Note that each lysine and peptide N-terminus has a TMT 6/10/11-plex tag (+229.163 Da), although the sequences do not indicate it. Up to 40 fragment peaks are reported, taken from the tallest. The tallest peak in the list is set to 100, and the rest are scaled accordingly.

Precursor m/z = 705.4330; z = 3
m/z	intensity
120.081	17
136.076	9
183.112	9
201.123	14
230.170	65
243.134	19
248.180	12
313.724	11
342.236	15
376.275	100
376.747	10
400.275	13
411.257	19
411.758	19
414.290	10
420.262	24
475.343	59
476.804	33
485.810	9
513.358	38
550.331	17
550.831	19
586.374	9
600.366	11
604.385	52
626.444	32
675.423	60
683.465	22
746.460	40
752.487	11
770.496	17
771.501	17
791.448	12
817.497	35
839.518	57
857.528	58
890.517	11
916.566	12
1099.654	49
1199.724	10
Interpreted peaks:
| m/z | ion |
|---|---|
| 183.112 | internal-SL-H2O |
| 201.123 | internal-SL |
| 230.170 | intact tag |
| 243.134 | internal-LE |
| 376.275 | y1 |
| 400.275 | b2 |
| 475.343 | y2 |
| 513.358 | b3 |
| 586.374 | y3-H2O |
| 604.385 | y3 |
| 626.444 | b4 |
| 675.423 | y4 |
| 683.465 | b5 |
| 746.460 | y5 |
| 752.487 | b6-H2O |
| 770.496 | b6 |
| 771.501 | b6 iso1 |
| 817.497 | y6 |
| 839.518 | b7-H2O |
| 857.528 | b7 |
| 916.566 | y7 |
| 1099.654 | b9 |
Possible peptides:
#1 AVLLGSSLEVVAAAEVK - 0.99
Theoretical neutral mass: 2113.2764 Da | Error: +0.4 ppm | Intensity explained: 75% | Backbone bonds with an ion: 14 of 16 | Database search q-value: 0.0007 | Protein match: Xylulose kinase (Dmel\CG3534, Q9VEQ0) | Organism: Drosophila melanogaster | Measured neutral mass: 2113.277 Da | Residues whose order the peaks leave open: A1-V2, L8-E9

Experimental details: Biological source: Drosophila melanogaster. Thoraces (50 per sample) homogenised in 8 M urea, LysC/trypsin digestion, TMT 10-plex labelling, pooled, basic pH reverse-phase fractionation, acidic pH C18 nanoLC-MS/MS on Orbitrap Fusion, data-dependent HCD. Sample conditions: run type: fraction series; strain: w1118; material: thorax (skeletal muscle), male; mixed conditions: age 1 week and 8 weeks; fraction: 7. The protease used was trypsin. Acquisition details: instrument Orbitrap Fusion, fragmentation HCD.